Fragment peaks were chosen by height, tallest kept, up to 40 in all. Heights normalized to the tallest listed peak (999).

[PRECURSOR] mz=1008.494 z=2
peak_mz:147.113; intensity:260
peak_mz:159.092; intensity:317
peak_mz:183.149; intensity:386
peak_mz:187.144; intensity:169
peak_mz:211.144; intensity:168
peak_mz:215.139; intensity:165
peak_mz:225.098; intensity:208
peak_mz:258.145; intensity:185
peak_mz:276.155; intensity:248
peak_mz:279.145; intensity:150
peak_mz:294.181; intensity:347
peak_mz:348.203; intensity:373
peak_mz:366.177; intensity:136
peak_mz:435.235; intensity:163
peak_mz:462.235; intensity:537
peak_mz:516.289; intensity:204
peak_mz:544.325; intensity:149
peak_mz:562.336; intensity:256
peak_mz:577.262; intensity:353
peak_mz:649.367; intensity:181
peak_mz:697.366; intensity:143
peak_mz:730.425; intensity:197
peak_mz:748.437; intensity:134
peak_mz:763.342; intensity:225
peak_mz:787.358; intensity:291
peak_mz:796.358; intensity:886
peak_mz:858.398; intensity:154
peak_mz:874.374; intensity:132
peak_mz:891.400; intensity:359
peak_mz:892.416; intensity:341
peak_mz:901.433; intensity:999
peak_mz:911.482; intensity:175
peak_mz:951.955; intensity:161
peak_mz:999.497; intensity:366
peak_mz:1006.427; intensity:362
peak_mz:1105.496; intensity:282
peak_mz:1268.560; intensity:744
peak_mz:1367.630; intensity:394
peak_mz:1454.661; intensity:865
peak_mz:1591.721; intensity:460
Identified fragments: y1 (147.113) | y2 (276.155) | y3 (462.235) | y4 (577.262) | y5 (763.342) | y6 (891.400) | y7 (1006.427) | y8 (1105.496) | y9 (1268.560) | y10 (1367.630) | y11 (1454.661) | y12 (1591.721) | y12++ (796.358) | y14++ (901.433) | y15++ (951.955) | b2 (215.139) | b5 (562.336) | b6 (649.367) | b7 (748.437) | y2-H2O (258.145) | y6-NH3 (874.374) | y12-H2O++ (787.358) | b3-H2O (294.181) | b5-H2O (544.325) | b7-H2O (730.425) | a2 (187.144) | precursor-H2O++ (999.497) | internal-PI-CO (183.149) | internal-PI (211.144) | internal-HS (225.098) | internal-PIH (348.203) | internal-PIHS (435.235) | internal-PIHSVY (697.366) | imm(W) (159.092) | y6 isotope (892.416)
Best hit: LTPIHSVYVDQWDWEK
Confidence: firm, 99%
Close rivals: none close
Mods: none
Chemical formula: C95H134N22O27
Calculated monoisotopic mass: 2014.9789 Da
Matched intensity: 94%
Bond coverage: 14 of 15
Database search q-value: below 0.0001
Protein match: Aspartate--ammonia ligase (asnA, Q7NA83)
Position in protein: 106-121
Protein's organism: Photorhabdus laumondii
Neutral mass: 2014.973 Da
Order taken from the database: P3-I4

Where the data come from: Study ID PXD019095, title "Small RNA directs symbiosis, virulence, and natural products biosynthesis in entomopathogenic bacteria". The sample derives from Photorhabdus laumondii. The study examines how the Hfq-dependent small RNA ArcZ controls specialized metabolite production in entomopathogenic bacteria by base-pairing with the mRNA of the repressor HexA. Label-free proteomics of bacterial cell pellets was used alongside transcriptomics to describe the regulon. Proteins were subjected to digestion with trypsin. The mass spectrometer was Q Exactive.